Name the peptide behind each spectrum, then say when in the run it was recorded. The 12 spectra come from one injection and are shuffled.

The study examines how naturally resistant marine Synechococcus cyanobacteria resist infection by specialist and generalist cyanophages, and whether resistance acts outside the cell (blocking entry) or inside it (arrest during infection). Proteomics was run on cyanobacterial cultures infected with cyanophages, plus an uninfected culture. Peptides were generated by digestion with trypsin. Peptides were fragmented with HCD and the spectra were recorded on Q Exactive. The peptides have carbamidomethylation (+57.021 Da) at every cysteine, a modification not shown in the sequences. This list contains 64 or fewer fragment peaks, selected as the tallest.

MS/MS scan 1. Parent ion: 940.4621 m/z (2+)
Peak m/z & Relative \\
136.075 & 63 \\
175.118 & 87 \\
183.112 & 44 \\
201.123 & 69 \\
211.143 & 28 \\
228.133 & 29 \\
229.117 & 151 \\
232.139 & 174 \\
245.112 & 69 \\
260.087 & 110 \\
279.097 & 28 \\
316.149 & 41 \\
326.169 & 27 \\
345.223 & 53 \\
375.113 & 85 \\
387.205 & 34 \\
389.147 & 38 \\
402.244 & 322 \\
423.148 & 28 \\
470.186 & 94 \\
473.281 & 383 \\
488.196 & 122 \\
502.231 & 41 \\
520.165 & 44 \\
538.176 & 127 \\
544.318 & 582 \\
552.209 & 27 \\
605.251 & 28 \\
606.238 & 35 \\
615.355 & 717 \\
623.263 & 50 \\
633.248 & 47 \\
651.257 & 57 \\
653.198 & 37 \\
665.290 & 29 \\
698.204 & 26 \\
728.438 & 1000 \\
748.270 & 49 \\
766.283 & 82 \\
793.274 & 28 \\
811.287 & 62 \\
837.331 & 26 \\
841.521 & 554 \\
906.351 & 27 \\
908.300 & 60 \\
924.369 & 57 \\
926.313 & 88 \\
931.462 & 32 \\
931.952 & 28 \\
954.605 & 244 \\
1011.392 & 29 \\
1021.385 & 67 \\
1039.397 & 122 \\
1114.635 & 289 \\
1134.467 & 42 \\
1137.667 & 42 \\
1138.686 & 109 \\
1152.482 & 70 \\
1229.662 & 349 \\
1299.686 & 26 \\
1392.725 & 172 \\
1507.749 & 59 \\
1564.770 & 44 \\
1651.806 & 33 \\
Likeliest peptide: LDSGDYDCLILAAAGLGR
ID confidence: very strong
Interpreted peaks:
- immonium Y, 136.08
- y1, 175.12
- a2, 201.12
- internal GLG, 228.13
- b2, 229.12
- y2, 232.14
- internal DSG, 260.09
- internal DY, 279.10
- b3, 316.15
- y3, 345.22
- internal DSGD, 375.11
- internal CLI, 387.21
- internal DCL, 389.15
- y4, 402.24
- internal SGDY, 423.15
- b5-H2O, 470.19
- y5, 473.28
- b5, 488.20
- internal DCLI, 502.23
- y6, 544.32
- internal YDCL, 552.21
- y7, 615.36
- a6, 623.26
- b6-H2O, 633.25
- b6, 651.26
- y8, 728.44
- b7-H2O, 748.27
- b7, 766.28
- y9, 841.52
- b8-H2O, 908.30
- b8, 926.31
- precursor-H2O(2+), 931.46
- precursor-NH3(2+), 931.95
- y10, 954.61
- b9-H2O, 1021.39
- b9, 1039.40
- y11, 1114.64
- b10-H2O, 1134.47
- b10, 1152.48
- y12, 1229.66
- y13, 1392.73
- y14, 1507.75
- y15, 1564.77
- y16, 1651.81
tR = 228.1 min

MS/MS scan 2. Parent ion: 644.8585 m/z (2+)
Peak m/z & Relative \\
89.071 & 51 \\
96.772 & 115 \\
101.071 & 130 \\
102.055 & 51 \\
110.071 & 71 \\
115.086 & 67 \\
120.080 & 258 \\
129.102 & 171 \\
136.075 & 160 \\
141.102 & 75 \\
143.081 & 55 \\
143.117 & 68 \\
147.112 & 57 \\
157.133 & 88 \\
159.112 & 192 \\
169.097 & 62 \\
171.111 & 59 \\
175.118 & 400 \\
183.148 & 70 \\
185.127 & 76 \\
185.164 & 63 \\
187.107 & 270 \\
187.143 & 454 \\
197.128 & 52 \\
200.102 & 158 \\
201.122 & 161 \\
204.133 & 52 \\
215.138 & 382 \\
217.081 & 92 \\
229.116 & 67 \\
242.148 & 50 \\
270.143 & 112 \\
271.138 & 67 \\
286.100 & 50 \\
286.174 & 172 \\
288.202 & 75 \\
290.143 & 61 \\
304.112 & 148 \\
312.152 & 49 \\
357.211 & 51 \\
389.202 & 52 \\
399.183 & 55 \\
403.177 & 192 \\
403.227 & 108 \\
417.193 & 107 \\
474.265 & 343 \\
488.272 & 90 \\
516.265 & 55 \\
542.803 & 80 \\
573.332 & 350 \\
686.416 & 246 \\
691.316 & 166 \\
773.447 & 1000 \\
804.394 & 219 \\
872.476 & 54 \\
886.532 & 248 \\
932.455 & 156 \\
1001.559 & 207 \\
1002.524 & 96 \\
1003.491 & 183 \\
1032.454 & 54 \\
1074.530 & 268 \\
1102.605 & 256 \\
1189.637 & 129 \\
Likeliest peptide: VSTDISLVAIDR
ID confidence: very strong
Interpreted peaks:
- internal VA-CO, 143.12
- internal AI-CO, 157.13
- a2, 159.11
- b2-H2O, 169.10
- internal VA, 171.11
- y1, 175.12
- internal AI, 185.13
- b2, 187.11
- internal IS, 201.12
- internal TD, 217.08
- internal DI, 229.12
- b3-H2O, 270.14
- internal STD-H2O, 286.10
- y2, 290.14
- internal STD, 304.11
- b4, 403.18
- y3, 403.23
- internal STDI, 417.19
- y4, 474.27
- a5, 488.27
- b5, 516.27
- y10-H2O(2+), 542.80
- y5, 573.33
- y6, 686.42
- y7, 773.45
- y8, 886.53
- y9, 1001.56
- y10, 1102.61
- y11, 1189.64
tR = 158.2 min

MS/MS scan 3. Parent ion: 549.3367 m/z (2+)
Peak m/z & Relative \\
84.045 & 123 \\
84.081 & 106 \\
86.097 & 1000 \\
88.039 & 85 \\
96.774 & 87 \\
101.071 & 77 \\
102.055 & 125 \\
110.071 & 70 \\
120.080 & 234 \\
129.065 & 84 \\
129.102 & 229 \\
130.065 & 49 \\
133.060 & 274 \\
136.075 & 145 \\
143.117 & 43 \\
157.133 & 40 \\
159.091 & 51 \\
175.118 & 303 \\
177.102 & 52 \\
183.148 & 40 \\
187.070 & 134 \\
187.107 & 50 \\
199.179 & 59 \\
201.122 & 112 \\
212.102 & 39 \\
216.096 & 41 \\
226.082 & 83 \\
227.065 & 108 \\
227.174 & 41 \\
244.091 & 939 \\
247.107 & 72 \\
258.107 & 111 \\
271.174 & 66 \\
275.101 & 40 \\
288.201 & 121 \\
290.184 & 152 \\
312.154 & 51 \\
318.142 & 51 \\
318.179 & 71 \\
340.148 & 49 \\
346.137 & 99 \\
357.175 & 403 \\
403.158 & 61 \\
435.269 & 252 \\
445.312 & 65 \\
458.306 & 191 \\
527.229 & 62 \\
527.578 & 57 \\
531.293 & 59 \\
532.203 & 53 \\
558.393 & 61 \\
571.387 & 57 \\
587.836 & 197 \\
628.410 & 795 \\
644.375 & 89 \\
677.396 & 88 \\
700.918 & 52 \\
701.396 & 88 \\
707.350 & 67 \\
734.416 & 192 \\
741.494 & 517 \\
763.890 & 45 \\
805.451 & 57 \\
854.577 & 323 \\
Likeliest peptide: DQLIGIGLLR
ID confidence: very strong
Interpreted peaks:
- immonium Q-NH3, 84.05
- immonium L/I, 86.10
- a1, 88.04
- immonium Q, 101.07
- y1, 175.12
- internal LI-CO, 199.18
- a2, 216.10
- b2-H2O, 226.08
- b2-NH3, 227.07
- internal LI, 227.17
- b2, 244.09
- y2-NH3, 271.17
- y2, 288.20
- b3-NH3, 340.15
- b3, 357.18
- y4, 458.31
- y5, 571.39
- y6, 628.41
- y7, 741.49
- y8, 854.58
tR = 193.6 min

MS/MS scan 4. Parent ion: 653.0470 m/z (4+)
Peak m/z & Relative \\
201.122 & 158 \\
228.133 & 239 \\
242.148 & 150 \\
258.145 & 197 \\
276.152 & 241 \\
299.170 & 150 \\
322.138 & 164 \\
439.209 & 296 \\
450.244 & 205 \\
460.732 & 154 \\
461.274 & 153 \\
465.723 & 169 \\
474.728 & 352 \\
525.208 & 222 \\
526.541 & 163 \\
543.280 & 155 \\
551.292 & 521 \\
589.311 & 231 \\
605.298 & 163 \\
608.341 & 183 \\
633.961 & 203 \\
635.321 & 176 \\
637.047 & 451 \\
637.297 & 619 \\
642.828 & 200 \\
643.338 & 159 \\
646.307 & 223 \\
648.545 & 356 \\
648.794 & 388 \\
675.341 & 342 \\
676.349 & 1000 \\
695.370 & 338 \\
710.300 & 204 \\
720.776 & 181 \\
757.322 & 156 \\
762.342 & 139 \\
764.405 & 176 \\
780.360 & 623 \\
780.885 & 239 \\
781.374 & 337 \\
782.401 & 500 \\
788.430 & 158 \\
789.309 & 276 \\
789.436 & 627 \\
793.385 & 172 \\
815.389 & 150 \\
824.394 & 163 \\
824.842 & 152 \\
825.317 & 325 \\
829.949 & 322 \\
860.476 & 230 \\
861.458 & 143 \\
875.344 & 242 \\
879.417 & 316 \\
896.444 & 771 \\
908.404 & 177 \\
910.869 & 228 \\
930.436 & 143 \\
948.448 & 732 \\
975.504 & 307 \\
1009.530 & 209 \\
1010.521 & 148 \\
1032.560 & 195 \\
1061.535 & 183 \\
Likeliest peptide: RIWYGIATAHDFESHDGM(+15.99)TEEK
ID confidence: very strong
Interpreted peaks:
- internal GIA, 242.15
- y2-H2O, 258.15
- y2, 276.15
- y9(2+), 525.21
- y13(3+), 526.54
- b16(3+), 633.96
- precursor-CH4SO(4+), 637.05
- precursor-CH4SO(4+) isotope, 637.30
- b11(2+), 642.83
- precursor-H2O(4+), 648.55
- precursor-NH3(4+), 648.79
- b5, 676.35
- y6, 710.30
- y12(2+), 720.78
- b13(2+), 780.89
- y13(2+), 789.31
- b6, 789.44
- b14-H2O(2+), 815.39
- b14(2+), 824.39
- y14(2+), 824.84
- y7, 825.32
- b7, 860.48
- y15(2+), 875.34
- y16(2+), 910.87
- b9, 1032.56
tR = 137.0 min

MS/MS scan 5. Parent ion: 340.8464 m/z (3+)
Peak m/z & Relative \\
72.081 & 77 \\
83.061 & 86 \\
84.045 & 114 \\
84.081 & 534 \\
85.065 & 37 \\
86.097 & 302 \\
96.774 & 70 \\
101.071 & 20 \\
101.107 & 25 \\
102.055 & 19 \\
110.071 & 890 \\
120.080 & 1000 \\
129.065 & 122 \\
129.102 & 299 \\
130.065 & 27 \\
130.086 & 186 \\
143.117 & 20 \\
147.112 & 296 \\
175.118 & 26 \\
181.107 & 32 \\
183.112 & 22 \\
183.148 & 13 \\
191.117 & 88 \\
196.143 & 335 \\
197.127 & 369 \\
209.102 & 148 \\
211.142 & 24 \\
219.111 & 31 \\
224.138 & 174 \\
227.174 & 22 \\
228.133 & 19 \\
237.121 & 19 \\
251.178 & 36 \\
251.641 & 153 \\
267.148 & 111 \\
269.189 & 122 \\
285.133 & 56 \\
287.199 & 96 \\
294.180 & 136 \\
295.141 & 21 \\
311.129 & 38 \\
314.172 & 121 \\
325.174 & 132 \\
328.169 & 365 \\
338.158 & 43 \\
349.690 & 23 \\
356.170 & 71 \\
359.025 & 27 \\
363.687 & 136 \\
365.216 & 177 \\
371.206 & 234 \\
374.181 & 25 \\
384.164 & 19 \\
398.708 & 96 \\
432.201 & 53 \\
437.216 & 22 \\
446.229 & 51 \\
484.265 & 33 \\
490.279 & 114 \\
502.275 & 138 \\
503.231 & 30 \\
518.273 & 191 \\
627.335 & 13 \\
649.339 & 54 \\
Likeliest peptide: (-17.03)-QIFFHAFK
ID confidence: very strong
Interpreted peaks:
- a1, 84.05
- immonium K-NH3, 84.08
- immonium L/I, 86.10
- immonium Q, 101.07
- immonium K, 101.11
- immonium H, 110.07
- immonium F, 120.08
- y1-H2O, 129.10
- y1-NH3, 130.09
- y1, 147.11
- internal HA-CO, 181.11
- y3(2+), 183.11
- internal AF-CO, 191.12
- a2, 197.13
- internal HA, 209.10
- internal AF, 219.11
- y4(2+), 251.64
- internal FF-CO, 267.15
- internal FH, 285.13
- y2, 294.18
- internal FF, 295.14
- y5(2+), 325.17
- internal FHA, 356.17
- y3, 365.22
- y6(2+), 398.71
- internal FFH, 432.20
- y4-H2O, 484.27
- y4, 502.28
- y5, 649.34
tR = 141.5 min

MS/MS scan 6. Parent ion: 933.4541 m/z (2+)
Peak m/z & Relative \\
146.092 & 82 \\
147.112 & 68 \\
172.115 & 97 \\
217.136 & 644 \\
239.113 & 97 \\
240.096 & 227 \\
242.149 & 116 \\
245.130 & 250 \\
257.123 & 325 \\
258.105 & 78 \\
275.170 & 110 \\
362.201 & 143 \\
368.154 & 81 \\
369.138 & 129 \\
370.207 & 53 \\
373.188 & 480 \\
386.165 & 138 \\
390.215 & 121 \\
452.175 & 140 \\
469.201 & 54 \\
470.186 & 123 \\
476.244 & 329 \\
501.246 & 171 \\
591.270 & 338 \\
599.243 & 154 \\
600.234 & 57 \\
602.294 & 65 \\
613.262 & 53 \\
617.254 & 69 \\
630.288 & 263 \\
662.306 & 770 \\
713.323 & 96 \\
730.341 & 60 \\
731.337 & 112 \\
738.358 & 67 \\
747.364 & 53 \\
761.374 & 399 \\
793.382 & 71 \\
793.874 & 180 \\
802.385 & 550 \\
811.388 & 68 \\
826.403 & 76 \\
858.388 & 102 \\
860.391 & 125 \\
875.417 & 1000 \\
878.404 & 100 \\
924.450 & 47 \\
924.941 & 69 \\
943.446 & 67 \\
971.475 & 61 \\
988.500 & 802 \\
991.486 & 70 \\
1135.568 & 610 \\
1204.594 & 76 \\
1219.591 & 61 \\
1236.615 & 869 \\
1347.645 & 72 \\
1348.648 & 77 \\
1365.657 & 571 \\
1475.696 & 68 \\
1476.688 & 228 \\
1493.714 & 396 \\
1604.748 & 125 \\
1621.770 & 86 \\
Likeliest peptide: MIQQETFLNVADNSGAK
ID confidence: very strong
Interpreted peaks:
- y1, 147.11
- a2, 217.14
- internal QE-H2O, 240.10
- internal IQ, 242.15
- b2, 245.13
- internal QQ, 257.12
- internal QE, 258.11
- y3, 275.17
- y4, 362.20
- internal QQE-H2O, 368.15
- internal IQQ, 370.21
- b3, 373.19
- internal QQE, 386.17
- y5, 476.24
- b4, 501.25
- y6, 591.27
- a5, 602.29
- b5-NH3, 613.26
- b5, 630.29
- y7, 662.31
- b6-H2O, 713.32
- b6, 731.34
- y14-H2O(2+), 738.36
- y14(2+), 747.36
- y8, 761.37
- y15-H2O(2+), 802.39
- y15(2+), 811.39
- y9-NH3, 858.39
- b7-H2O, 860.39
- y9, 875.42
- b7, 878.40
- precursor-H2O(2+), 924.45
- precursor-NH3(2+), 924.94
- y10-NH3, 971.48
- y10, 988.50
- b8, 991.49
- y11, 1135.57
- b10, 1204.59
- y12-NH3, 1219.59
- y12, 1236.62
- y13-H2O, 1347.65
- y13-H2O isotope, 1348.65
- y13, 1365.66
- y14-H2O, 1475.70
- y14-NH3, 1476.69
- y14, 1493.71
- y15-NH3, 1604.75
- y15, 1621.77
tR = 157.8 min

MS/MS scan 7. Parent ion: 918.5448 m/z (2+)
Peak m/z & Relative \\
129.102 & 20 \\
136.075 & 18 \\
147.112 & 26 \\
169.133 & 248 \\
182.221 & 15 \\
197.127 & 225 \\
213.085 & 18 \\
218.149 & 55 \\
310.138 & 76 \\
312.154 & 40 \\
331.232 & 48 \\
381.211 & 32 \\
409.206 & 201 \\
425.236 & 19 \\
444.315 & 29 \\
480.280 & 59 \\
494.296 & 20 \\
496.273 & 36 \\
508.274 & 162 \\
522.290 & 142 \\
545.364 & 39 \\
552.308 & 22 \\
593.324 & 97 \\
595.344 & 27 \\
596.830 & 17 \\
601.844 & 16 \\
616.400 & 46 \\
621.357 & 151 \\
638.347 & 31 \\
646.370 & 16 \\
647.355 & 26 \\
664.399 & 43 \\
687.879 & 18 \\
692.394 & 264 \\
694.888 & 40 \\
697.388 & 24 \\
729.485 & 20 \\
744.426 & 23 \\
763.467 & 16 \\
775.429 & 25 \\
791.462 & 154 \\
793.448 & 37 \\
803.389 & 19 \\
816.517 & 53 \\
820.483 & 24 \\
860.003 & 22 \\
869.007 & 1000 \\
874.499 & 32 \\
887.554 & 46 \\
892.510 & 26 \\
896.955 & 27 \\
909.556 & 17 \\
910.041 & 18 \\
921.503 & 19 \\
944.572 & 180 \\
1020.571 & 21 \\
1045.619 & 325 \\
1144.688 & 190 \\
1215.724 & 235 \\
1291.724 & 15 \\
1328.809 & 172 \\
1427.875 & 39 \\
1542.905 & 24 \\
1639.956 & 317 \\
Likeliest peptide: VPPDVLAVTGASLATLLAK
ID confidence: very strong
Interpreted peaks:
- y1-H2O, 129.10
- y1, 147.11
- a2, 169.13
- b2, 197.13
- internal PD, 213.09
- y2, 218.15
- internal PPD, 310.14
- internal PDV, 312.15
- y3, 331.23
- a4, 381.21
- b4, 409.21
- internal PDVL, 425.24
- y4, 444.32
- a5, 480.28
- internal PDVLA, 496.27
- b5, 508.27
- internal PPDVL, 522.29
- y5, 545.36
- internal PPDVLA, 593.32
- internal PDVLAV, 595.34
- y6, 616.40
- b6, 621.36
- a7, 664.40
- b7, 692.39
- y7, 729.49
- a8, 763.47
- b8, 791.46
- y8, 816.52
- y17(2+), 820.48
- y18-H2O(2+), 860.00
- y18(2+), 869.01
- b9-H2O, 874.50
- y9, 887.55
- b9, 892.51
- y10, 944.57
- b11, 1020.57
- y11, 1045.62
- y12, 1144.69
- y13, 1215.72
- b14, 1291.72
- y14, 1328.81
- y15, 1427.88
- y16, 1542.91
- y17, 1639.96
tR = 229.9 min

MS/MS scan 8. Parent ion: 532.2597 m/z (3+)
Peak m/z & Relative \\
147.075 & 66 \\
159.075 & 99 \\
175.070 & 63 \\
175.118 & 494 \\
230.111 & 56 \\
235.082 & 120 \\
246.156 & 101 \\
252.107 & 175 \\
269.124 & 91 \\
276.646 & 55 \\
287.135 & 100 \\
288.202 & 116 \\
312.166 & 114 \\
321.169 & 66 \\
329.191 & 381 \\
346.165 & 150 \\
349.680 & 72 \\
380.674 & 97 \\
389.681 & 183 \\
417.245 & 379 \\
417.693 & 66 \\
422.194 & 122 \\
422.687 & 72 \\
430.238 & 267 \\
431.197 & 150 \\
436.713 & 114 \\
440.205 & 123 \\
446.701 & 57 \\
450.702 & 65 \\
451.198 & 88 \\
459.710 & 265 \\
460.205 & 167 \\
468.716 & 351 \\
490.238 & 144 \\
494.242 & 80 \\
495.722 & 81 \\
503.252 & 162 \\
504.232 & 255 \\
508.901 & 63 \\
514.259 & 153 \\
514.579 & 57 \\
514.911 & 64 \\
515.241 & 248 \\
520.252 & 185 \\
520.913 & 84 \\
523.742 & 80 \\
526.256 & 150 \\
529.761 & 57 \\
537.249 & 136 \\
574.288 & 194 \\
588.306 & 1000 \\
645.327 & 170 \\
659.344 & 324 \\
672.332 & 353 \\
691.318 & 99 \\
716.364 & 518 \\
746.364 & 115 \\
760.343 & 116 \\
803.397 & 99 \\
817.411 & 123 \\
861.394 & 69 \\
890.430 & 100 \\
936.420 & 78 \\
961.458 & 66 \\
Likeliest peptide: NHREPGSTGAGTTPGR
ID confidence: very strong
Interpreted peaks:
- internal TG, 159.08
- y1, 175.12
- internal TGA, 230.11
- b2-NH3, 235.08
- b2, 252.11
- internal TGAG, 287.14
- y3-NH3, 312.17
- y7-H2O(2+), 321.17
- y3, 329.19
- b6(2+), 346.17
- y8-H2O(2+), 349.68
- b7-H2O(2+), 380.67
- b7(2+), 389.68
- y4, 430.24
- b8-H2O(2+), 431.20
- b8(2+), 440.21
- b9-H2O(2+), 459.71
- b9-NH3(2+), 460.21
- b9(2+), 468.72
- y15(3+), 494.24
- b10-NH3(2+), 495.72
- b10(2+), 504.23
- y5-NH3, 514.26
- b11-H2O(2+), 523.74
- precursor-H2O(3+), 526.26
- y12(2+), 529.76
- b4, 537.25
- y6, 588.31
- y7, 659.34
- y14(2+), 672.33
- b6, 691.32
- y8, 716.36
- b7-H2O, 760.34
- y9, 817.41
- b8-H2O, 861.39
- b9, 936.42
- y11, 961.46
tR = 47.0 min

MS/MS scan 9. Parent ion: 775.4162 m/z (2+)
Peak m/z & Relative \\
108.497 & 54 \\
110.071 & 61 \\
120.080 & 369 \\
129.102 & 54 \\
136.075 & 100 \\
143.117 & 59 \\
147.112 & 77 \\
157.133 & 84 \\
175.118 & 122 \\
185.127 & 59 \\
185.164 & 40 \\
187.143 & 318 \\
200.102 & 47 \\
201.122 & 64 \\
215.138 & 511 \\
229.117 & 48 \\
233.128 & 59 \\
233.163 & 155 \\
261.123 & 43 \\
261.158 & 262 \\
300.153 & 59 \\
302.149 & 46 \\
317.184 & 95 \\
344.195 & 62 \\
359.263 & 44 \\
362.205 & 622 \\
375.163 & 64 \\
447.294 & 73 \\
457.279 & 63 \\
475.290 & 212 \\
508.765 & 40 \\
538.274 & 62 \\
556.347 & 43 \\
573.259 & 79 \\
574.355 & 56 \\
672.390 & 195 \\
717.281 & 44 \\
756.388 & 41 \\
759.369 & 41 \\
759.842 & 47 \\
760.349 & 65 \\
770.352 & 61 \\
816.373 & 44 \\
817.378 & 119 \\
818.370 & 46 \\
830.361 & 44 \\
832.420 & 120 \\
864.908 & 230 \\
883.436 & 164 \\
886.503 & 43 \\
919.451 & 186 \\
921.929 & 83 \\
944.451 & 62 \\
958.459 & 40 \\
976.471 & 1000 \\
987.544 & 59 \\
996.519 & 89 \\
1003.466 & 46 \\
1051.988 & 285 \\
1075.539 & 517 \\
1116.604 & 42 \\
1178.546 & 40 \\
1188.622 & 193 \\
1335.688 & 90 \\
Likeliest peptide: TLFLVGSCPSEVIK
ID confidence: very strong
Interpreted peaks:
- immonium F, 120.08
- y1-H2O, 129.10
- y1, 147.11
- a2, 187.14
- internal EV-CO, 201.12
- b2, 215.14
- internal EV, 229.12
- internal LF-CO, 233.16
- internal LF, 261.16
- b3-H2O, 344.20
- y3, 359.26
- b3, 362.21
- a4, 447.29
- b4-H2O, 457.28
- b4, 475.29
- y10(2+), 538.27
- b5-H2O, 556.35
- b5, 574.36
- y6, 672.39
- y7, 832.42
- y8, 919.45
- y9-H2O, 958.46
- y9, 976.47
- y10, 1075.54
- y11, 1188.62
- y12, 1335.69
tR = 177.5 min

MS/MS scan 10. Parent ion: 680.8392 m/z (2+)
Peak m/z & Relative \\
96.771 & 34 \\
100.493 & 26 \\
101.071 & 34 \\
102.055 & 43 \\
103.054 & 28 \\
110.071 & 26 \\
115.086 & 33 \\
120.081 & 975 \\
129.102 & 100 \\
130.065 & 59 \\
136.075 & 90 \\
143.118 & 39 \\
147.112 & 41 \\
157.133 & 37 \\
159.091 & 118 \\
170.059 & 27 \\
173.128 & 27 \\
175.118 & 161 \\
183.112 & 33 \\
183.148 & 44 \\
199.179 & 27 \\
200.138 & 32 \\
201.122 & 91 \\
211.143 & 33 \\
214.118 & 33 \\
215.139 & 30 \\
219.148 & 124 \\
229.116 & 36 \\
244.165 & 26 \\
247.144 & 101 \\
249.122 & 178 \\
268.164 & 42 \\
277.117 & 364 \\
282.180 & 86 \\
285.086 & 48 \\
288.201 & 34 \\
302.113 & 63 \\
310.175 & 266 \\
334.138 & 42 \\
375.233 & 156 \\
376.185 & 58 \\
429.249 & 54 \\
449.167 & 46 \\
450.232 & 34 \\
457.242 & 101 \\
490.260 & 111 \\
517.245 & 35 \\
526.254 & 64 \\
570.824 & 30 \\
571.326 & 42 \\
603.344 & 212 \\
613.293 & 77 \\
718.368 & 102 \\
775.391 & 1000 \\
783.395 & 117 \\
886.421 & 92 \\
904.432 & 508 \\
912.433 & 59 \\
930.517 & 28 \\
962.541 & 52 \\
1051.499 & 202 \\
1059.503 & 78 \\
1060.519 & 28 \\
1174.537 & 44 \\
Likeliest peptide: (-17.03)-QVVFEGDLDSLR
ID confidence: very strong
Interpreted peaks:
- immonium Q, 101.07
- immonium E, 102.06
- immonium F, 120.08
- internal SL-CO, 173.13
- y1, 175.12
- a2, 183.11
- internal SL, 201.12
- internal VF-CO, 219.15
- internal DL, 229.12
- internal VF, 247.14
- internal FE-CO, 249.12
- internal FE, 277.12
- a3, 282.18
- y2, 288.20
- b3, 310.18
- internal FEG, 334.14
- y3, 375.23
- internal VFE, 376.19
- a4, 429.25
- internal FEGD, 449.17
- b4, 457.24
- y4, 490.26
- y9-H2O(2+), 517.25
- y9(2+), 526.25
- y5, 603.34
- y6, 718.37
- y7, 775.39
- y8-H2O, 886.42
- y8, 904.43
- y9, 1051.50
tR = 204.1 min

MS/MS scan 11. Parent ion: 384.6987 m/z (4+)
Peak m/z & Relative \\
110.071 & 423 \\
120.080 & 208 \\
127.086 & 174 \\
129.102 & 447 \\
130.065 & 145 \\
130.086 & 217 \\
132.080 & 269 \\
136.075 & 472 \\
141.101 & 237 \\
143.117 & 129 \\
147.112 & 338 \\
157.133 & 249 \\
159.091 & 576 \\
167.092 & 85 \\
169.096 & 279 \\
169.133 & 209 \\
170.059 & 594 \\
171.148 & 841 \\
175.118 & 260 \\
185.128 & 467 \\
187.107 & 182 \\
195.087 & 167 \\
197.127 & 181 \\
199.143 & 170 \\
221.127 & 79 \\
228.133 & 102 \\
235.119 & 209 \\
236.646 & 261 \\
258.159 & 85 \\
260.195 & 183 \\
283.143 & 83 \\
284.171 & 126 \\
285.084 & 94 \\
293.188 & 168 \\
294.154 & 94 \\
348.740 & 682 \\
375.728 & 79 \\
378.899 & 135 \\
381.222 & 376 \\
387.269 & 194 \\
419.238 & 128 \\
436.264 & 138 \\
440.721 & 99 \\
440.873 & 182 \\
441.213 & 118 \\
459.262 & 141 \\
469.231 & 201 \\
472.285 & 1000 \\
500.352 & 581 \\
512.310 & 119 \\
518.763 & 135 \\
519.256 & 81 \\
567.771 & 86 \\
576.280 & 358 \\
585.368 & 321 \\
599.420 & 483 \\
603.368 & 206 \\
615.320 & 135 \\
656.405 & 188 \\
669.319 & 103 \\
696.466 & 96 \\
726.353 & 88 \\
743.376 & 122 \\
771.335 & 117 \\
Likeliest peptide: VVWDVGHQAYPHK
ID confidence: very strong
Interpreted peaks:
- immonium H, 110.07
- y1-H2O, 129.10
- y1-NH3, 130.09
- immonium Y, 136.08
- y1, 147.11
- immonium W, 159.09
- a2, 171.15
- b2, 199.14
- y2, 284.17
- y7(3+), 294.15
- y3, 381.22
- y7(2+), 440.72
- y8(2+), 469.23
- y9(2+), 518.76
- y10-NH3(2+), 567.77
- y10(2+), 576.28
- y5, 615.32
- y11(2+), 669.32
- y6-NH3, 726.35
- y6, 743.38
tR = 113.1 min

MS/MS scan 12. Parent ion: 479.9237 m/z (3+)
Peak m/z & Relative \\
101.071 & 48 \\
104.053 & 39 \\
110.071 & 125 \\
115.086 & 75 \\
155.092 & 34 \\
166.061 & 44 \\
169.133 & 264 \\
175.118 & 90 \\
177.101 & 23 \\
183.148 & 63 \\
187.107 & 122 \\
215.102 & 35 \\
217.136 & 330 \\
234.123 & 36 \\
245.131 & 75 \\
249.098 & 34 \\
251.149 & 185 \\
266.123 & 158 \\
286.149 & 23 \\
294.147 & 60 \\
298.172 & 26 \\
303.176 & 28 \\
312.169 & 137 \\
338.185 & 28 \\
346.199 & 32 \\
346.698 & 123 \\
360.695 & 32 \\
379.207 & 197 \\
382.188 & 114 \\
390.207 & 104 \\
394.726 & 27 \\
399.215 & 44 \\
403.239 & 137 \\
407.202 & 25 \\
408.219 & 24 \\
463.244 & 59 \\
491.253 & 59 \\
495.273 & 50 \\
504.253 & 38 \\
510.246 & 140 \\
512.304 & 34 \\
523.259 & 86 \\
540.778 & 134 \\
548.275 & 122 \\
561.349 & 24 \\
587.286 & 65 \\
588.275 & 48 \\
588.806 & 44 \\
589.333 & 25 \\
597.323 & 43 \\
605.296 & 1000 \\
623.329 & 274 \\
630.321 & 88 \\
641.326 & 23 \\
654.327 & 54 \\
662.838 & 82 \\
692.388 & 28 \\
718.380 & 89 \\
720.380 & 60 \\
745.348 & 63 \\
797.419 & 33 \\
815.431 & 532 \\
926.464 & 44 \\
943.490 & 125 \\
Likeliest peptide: IMIHQPLGGTSQR
ID confidence: very strong
Interpreted peaks:
- immonium Q, 101.07
- immonium M, 104.05
- immonium H, 110.07
- y1, 175.12
- a2, 217.14
- b2, 245.13
- internal IH, 251.15
- internal HQ, 266.12
- y2-NH3, 286.15
- y6-H2O(2+), 294.15
- y2, 303.18
- b5(2+), 312.17
- b6(2+), 360.70
- internal IHQ, 379.21
- internal MIH, 382.19
- y3, 390.21
- y8-H2O(2+), 399.22
- y8(2+), 408.22
- y9-H2O(2+), 463.24
- y4, 491.25
- b4, 495.27
- internal MIHQ, 510.25
- y10(2+), 540.78
- y5, 548.28
- y6-H2O, 587.29
- y6-NH3, 588.28
- y11-NH3(2+), 588.81
- y11(2+), 597.32
- y6, 605.30
- b5, 623.33
- y12-NH3(2+), 654.33
- y12(2+), 662.84
- a6, 692.39
- y7, 718.38
- b6, 720.38
- y8-H2O, 797.42
- y8, 815.43
- y9-NH3, 926.46
- y9, 943.49
tR = 98.4 min